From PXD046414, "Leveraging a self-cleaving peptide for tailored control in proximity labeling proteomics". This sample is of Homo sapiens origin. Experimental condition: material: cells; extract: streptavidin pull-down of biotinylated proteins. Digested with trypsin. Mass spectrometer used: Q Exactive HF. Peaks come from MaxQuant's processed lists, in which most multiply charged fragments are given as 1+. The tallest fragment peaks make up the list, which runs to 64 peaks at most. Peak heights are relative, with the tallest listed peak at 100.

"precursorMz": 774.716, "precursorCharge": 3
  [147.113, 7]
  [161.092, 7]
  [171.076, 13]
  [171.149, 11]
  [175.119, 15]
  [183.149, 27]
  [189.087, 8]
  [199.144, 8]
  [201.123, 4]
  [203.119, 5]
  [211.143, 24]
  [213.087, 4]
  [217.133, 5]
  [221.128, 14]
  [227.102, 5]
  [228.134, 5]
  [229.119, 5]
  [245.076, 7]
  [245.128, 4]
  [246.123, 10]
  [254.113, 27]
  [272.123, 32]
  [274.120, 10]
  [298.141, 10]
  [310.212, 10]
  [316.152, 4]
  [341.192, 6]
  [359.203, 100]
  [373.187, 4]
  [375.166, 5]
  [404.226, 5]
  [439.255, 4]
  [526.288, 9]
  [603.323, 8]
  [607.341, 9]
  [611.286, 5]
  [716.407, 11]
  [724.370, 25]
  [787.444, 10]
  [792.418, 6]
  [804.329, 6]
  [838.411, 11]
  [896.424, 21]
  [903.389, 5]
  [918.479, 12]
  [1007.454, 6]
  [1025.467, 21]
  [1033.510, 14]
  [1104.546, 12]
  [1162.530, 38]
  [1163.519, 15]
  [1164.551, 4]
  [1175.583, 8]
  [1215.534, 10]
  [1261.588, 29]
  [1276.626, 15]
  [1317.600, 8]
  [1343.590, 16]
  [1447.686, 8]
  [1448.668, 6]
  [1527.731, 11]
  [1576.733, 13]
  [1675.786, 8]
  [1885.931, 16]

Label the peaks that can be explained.
ion	m/z
y(1) +R	175.119
y(3) +PS	359.203
y(5) +HD	611.286
y(6) +L	724.370
y(8) +GD	896.424
y(9) +E	1025.467
y(10) +H	1162.530
y(11) +V	1261.588
y(13) +SV	1447.686
y(14) +E	1576.733
y(15) +V	1675.786
y(15)²⁺	838.411
y(17) +PI	1885.931
b(2) +TS	189.087
y(2)-NH3	245.128
y(3)-H2O	341.192
y(9)-H2O	1007.454
b(2)-H2O	171.076
b(3)-H2O	272.123
a(2)	161.092
int(VV-CO)	171.149
int(PI-CO)	183.149
int(VV)	199.144
int(VE-CO)	201.123
int(PI)	211.143
int(DP)	213.087
int(VE)	229.119
int(VES-H2O)	298.141
int(PIV)	310.212
int(VES)	316.152
int(PIVE)	439.255
int(PIVES)	526.288

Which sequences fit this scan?
TSTFPIVESVVHEGDLHDPSR
Match probability: 99%